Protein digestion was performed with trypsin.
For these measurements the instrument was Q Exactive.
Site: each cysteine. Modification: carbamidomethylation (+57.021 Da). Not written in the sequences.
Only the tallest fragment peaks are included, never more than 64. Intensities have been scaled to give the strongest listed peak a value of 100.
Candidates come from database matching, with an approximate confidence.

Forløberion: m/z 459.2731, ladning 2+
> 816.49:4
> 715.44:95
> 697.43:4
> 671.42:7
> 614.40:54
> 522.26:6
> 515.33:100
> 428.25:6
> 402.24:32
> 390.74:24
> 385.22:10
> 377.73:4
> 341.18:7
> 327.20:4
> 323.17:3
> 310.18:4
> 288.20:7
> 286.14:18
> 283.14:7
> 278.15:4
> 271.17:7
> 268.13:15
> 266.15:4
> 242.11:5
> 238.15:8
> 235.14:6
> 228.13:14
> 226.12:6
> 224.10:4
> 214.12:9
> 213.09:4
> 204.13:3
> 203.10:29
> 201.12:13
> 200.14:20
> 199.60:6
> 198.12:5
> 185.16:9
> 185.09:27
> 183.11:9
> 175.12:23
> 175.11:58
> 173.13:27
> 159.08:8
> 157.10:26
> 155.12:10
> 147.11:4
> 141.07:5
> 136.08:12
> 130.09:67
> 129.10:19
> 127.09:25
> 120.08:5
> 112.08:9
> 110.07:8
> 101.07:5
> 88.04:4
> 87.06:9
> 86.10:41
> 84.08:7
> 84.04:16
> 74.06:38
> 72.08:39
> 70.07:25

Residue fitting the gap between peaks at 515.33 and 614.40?
Between the peaks lies a gap of 99.07, matching valine (V), for which the residue mass is 99.07.

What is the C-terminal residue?
Arginine, i.e. R.

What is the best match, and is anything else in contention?
TTTVINIR
Confidence: almost certain

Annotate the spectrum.
imm(V) = 72.08, a1 = 74.06, imm(L/I) = 86.10, imm(N) = 87.06, int(TV-CO) = 173.13, a2 = 175.11, y1 = 175.12, int(TV-H2O) = 183.11, b2-H2O = 185.09, int(IN-CO) = 200.14, int(TV) = 201.12, b2 = 203.10, int(IN) = 228.13, y2-NH3 = 271.17, b3-H2O = 286.14, y2 = 288.20, int(VIN) = 327.20, y3-NH3 = 385.22, y3 = 402.24, int(TVIN) = 428.25, y4 = 515.33, y5 = 614.40, y6-H2O = 697.43, y6 = 715.44, y7 = 816.49

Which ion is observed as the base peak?
The ion at m/z 515.33 is y4, corresponding to the last 4 residues (INIR), charge 1+.